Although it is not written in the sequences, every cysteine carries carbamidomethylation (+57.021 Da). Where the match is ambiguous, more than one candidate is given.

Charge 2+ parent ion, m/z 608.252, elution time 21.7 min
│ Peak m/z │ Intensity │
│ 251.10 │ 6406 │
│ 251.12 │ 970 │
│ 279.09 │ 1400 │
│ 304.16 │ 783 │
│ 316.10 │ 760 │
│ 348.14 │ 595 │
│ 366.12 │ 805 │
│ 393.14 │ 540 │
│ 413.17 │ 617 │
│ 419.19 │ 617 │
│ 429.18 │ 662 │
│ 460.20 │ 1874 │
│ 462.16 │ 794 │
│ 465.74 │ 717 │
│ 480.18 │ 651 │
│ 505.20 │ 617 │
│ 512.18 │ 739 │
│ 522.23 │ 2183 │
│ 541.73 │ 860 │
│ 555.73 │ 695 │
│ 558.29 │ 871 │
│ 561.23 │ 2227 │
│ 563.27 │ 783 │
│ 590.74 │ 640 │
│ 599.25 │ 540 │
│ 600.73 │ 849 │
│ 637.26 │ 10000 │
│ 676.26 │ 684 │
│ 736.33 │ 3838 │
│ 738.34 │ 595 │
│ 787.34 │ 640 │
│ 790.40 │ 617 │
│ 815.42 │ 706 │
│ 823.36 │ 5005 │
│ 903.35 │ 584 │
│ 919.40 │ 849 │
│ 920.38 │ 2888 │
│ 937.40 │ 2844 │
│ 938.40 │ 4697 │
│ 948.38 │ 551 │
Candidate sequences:
  DYNSVDMSER | 99%
Chemical formula: C48H74N14O21S
Theoretical neutral mass: 1214.4874 Da
Matched intensity: 71%
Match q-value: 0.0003
Interpreted peaks: y2 +ER (304.16), y4 +MS (522.23), y5 +D (637.26), y6 +V (736.33), y7 +S (823.36), y8 +N (937.40), b2 +DY (279.09), b3 +N (393.14), b4 +S (480.18), y4-NH3 (505.20), y8-H2O (919.40), y8-NH3 (920.38), y8-H2O^2+ (460.20), y9-H2O^2+ (541.73), b4-H2O (462.16), b5-H2O (561.23), b6-H2O (676.26), a2 (251.10), parent-H2O^2+ (599.25)

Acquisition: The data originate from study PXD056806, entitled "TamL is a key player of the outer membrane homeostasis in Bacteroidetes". Derived from Flavobacterium johnsoniae. The proteins were cleaved with trypsin. The mass spectrometer used for acquisition was timsTOF Pro.